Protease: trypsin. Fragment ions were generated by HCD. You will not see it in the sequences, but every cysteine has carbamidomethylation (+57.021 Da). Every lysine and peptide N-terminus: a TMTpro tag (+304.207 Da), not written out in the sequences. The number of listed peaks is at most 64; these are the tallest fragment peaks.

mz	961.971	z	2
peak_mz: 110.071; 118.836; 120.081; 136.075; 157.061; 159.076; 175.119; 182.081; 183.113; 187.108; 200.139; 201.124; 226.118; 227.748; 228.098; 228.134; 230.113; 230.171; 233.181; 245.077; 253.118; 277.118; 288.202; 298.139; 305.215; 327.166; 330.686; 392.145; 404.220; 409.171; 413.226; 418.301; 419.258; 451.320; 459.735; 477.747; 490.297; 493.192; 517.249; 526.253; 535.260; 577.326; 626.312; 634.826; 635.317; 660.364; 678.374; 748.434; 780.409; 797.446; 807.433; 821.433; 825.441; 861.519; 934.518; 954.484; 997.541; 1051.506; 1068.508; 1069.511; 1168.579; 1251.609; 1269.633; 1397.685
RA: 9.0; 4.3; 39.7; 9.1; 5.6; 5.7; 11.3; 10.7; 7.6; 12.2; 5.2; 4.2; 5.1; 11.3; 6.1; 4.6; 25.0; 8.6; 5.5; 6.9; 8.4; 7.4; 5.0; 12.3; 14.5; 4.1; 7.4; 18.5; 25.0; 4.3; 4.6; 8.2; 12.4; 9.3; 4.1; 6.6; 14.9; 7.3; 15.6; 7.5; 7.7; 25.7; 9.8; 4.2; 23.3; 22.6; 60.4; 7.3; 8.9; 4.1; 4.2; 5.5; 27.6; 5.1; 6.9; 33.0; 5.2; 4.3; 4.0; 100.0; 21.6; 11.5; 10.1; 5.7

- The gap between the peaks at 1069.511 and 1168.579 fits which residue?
  It works out to 99.068, which fits valine (V) (residue mass 99.068).

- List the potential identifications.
  NASTFEDVTQVSSAY
Confidence: 0.99

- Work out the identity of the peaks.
  120.08: Imm-F, 136.08: Imm-Y, 159.08: internal AS, 182.08: y1, 183.11: internal VT-H2O, 187.11: internal VS, 200.14: internal QV-CO, 201.12: internal VT, 228.13: internal QV, 230.11: internal TQ, 245.08: internal ED, 253.12: y2, 277.12: internal FE, 305.22: tag ion, 392.15: internal FED, 409.17: y4-H2O, 419.26: b1, 490.30: b2, 493.19: internal TFED, 526.25: y5, 577.33: b3, 660.36: b4-H2O, 678.37: b4, 797.45: a5, 807.43: b5-H2O, 825.44: b5, 954.48: b6, 1051.51: b7-H2O, 1069.51: b7, 1168.58: b8, 1251.61: b9-H2O, 1269.63: b9, 1397.69: b10

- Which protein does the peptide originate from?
  Src substrate cortactin (CTTN, Q14247), residues 320 to 334.

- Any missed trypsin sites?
  None.

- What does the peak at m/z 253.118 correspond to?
  That peak, m/z 253.118, is y2: the last 2 residues (AY), charge 1+.